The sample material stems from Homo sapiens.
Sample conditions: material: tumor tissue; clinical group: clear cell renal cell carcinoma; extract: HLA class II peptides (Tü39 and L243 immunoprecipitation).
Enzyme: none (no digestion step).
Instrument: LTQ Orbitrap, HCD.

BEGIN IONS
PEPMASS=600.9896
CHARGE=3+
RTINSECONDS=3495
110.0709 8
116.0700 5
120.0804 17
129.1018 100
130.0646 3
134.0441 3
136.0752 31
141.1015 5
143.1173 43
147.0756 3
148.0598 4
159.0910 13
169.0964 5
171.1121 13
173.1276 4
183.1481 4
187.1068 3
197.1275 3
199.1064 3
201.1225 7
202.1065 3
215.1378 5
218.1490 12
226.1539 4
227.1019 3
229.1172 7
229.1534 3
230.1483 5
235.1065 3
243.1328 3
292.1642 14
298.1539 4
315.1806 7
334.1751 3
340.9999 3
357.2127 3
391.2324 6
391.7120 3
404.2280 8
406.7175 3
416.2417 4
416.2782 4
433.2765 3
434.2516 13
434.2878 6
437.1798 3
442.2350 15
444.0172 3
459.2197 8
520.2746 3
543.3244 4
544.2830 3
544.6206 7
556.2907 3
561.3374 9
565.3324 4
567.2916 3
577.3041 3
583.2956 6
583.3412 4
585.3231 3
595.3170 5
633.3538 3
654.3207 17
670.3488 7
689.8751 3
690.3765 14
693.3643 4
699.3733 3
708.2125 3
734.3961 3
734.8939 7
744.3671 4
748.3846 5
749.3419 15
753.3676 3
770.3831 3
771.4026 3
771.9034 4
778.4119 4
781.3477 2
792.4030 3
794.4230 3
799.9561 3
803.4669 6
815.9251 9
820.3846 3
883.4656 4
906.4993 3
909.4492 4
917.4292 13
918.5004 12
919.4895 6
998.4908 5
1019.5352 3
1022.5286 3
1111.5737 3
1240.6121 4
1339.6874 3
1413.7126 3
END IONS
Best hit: GIYKVEIDTKSYWKA
Chance of being right: 99%
Alternatives: none close
Modified residues: none; Chemical formula: C85H129N19O24; Calculated mass: 1799.9458 Da; Mass error: +0.7 ppm; Intensity explained: 42%; Bond coverage: 12 of 14; Species: Homo sapiens; Order taken from the database: G1-I2, K14-A15
Annotation: 143.1173 a2 | 136.0752 imm(Y) | 654.3207 y5 | 442.2350 y7^2 | 690.3765 b6 | 159.0910 imm(W) | 171.1121 b2 | 918.5004 b8 | 218.1490 y2 | 561.3374 b5 | 815.9251 y13^2 | 404.2280 y3 | 670.3488 y11^2 | 201.1225 y2-NH3 | 544.6206 y13^3 13C | 803.4669 b7 | 391.2324 int. YKV | 595.3170 parent-NH3^3 | 998.4908 y8 | 883.4656 y7 | 1240.6121 y10 | 543.3244 b5-H2O | 544.2830 y13^3 | 334.1751 b3 | 567.2916 y4 | 437.1798 int. SYW | 1019.5352 b9 | 1111.5737 y9 | 699.3733 b12^2 | 792.4030 b13^2 | 734.3961 y12^2 | 391.7120 y6^2 | 1339.6874 y11 | 556.2907 y9^2 | 520.2746 int. YKVE | 357.2127 int. KVE